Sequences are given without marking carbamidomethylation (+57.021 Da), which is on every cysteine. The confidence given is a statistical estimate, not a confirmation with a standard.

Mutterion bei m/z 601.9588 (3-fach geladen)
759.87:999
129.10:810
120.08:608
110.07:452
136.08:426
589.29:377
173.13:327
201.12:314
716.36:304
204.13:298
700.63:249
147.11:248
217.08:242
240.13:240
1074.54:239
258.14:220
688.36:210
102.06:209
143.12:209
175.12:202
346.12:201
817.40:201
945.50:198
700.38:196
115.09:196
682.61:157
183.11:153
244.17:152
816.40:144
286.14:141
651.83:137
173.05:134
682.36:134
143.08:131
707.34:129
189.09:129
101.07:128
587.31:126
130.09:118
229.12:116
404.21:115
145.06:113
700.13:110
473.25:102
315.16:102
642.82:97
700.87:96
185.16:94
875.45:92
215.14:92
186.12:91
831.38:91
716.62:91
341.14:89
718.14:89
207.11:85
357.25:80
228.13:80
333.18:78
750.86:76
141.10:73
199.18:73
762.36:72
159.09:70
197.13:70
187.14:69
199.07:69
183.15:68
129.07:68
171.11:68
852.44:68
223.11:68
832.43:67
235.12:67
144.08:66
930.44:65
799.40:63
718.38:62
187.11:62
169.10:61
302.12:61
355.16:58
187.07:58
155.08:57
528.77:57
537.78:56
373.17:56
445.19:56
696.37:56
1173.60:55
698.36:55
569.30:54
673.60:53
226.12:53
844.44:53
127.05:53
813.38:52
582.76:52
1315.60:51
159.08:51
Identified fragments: 759.87 (y14++), 129.10 (y1-H2O+), 589.29 (y6+), 716.36 (y13++), 204.13 (y2+), 147.11 (y1+), 1074.54 (y10+), 258.14 (a3+), 688.36 (y7+), 102.06 (imm. E), 346.12 (internal-SEE), 817.40 (y8+), 945.50 (y9+), 816.40 (y15++), 286.14 (b3+), 651.83 (y12++), 173.05 (b2+), 707.34 (y13-H2O++), 101.07 (imm. Q), 587.31 (y11++), 130.09 (y1-NH3+), 404.21 (y4+), 145.06 (a2+), 473.25 (y9++), 315.16 (y3-H2O+), 642.82 (y12-H2O++), 186.12 (y2-H2O+), 333.18 (y3+), 750.86 (y14-H2O++), 799.40 (y8-H2O+), 187.11 (y2-NH3+), 355.16 (b4-H2O+), 528.77 (y10-H2O++), 537.78 (y10++), 373.17 (b4+), 445.19 (internal-SEEV), 1173.60 (y11+)
Sequence: DGLSEEVEKEVGQAEGK (very strong, 99%)
Modifications: none
Elemental formula: C74H122N20O32
Monoisotopic mass: 1802.8534 Da
Precursor error: +0.6 ppm
Bonds covered: 14 of 16
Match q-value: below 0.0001
Measured neutral mass: 1802.855 Da

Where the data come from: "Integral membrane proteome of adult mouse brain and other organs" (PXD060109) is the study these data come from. organism=Mus musculus. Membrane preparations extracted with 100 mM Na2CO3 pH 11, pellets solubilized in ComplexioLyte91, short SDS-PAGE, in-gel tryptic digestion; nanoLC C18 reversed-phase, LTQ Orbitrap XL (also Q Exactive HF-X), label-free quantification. Conditions of this sample: genotype: wild type; material: lung; extract: integral membrane fraction (carbonate-extracted); time: adult. Enzyme: trypsin.